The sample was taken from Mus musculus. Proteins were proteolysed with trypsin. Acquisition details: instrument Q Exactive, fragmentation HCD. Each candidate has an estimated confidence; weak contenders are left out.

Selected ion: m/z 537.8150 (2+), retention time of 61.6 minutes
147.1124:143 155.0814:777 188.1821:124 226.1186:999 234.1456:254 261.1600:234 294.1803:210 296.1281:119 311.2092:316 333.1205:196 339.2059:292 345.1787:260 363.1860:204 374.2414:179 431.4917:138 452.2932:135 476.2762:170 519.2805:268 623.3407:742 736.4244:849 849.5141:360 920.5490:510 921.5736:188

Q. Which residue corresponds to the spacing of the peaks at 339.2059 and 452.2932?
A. Gap of 113.0873 observed, consistent with residue mass 113.0841 for leucine or isoleucine (L/I).

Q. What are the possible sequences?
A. GPALIFIESK
Probability correct: 0.99

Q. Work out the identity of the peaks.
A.
ion	m/z
b3	226.1186
y6	736.4244
b2	155.0814
y5	623.3407
y8	920.5490
y7	849.5141
a4	311.2092
b4	339.2059
y3-18	345.1787
y2	234.1456
int. IF	261.1600
y3	363.1860
int. LIF	374.2414
y4	476.2762
y1	147.1124
b5	452.2932

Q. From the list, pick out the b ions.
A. b2, b3, b4 and b5.

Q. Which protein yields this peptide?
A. ADAMTS-like 3 (Adamtsl3, G3UXC7), residues 275 to 284.

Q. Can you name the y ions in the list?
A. y1, y2, y3, y4, y5, y6, y7 and y8.